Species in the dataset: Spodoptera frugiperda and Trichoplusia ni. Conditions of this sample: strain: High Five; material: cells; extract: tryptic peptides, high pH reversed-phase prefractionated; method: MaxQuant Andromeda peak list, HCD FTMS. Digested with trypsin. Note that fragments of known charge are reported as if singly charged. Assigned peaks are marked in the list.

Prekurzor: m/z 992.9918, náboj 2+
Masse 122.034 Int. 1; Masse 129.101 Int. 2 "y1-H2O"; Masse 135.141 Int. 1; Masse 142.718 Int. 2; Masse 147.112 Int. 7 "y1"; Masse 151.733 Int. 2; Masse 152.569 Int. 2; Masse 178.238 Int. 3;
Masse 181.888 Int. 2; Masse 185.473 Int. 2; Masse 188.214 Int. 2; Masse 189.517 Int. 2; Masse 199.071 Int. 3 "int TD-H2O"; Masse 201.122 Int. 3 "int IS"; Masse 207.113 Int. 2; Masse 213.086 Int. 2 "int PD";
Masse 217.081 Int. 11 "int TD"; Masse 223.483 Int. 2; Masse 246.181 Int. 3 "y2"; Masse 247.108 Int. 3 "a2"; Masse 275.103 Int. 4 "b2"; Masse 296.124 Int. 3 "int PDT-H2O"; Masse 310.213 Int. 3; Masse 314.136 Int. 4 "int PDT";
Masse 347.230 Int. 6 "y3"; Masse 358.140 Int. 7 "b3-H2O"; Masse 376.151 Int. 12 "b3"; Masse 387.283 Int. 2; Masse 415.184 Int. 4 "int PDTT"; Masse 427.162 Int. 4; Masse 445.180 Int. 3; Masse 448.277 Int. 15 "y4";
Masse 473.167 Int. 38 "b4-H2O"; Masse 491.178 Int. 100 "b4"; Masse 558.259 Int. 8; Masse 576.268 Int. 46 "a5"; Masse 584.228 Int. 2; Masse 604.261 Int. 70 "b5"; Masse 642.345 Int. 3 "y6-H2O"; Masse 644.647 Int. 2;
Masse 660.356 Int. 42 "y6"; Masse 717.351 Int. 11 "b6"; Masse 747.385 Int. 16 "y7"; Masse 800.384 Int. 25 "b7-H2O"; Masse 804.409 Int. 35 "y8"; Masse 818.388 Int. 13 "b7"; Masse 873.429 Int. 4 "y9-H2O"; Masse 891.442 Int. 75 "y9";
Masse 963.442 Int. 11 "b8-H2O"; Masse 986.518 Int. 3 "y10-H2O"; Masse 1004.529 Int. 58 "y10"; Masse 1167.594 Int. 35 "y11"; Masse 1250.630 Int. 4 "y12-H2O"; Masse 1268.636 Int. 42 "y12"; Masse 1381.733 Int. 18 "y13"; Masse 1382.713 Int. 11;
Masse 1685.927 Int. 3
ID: [Gln->pyro-Glu]-QYTDILTYISGSPDTTVK
Assignment confidence: almost certain
Mods: cyclisation to pyroglutamate on the N-terminus
Error: +0.7 ppm
Share of listed intensity explained: 92%
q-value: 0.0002
Precursor neutral mass: 1983.969 Da
Stretches of unproven order: Q1-Y2, P13-D14